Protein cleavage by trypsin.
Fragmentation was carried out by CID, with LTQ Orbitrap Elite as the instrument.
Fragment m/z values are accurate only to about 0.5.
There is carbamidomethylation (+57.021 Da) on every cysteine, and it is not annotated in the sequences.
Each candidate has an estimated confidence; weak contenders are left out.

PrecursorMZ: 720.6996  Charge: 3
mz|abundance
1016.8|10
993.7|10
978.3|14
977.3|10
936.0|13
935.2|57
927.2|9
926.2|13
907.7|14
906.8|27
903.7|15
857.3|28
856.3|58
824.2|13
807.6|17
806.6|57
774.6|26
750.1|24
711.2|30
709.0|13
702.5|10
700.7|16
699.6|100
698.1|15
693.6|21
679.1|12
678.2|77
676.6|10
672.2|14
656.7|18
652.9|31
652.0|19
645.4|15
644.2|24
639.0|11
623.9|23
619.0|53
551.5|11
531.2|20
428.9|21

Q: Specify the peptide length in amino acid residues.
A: It contains 20 residues.

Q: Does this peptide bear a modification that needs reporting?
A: The answer is yes: oxidation on M8.

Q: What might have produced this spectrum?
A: {"GAYGTVIM[+15.9949]DSRHPDTLLAAR": 0.99}

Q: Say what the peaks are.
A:
428.9: y8++
531.2: b6-H2O
619.0: y11++
623.9: y17+++
652.9: b12++
676.6: y12++
678.2: y18+++
750.1: y13++ or b14-H2O++
806.6: y14++
856.3: y8 or y15++
906.8: y16++
935.2: y17++
993.7: b19++ or y9
1016.8: y18++

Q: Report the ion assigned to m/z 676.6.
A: m/z 676.6 is assigned as y12++, that is, the last 12 residues (DSRHPDTLLAAR), charge 2+.

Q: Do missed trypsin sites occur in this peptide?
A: Count: 1. Location: after R11.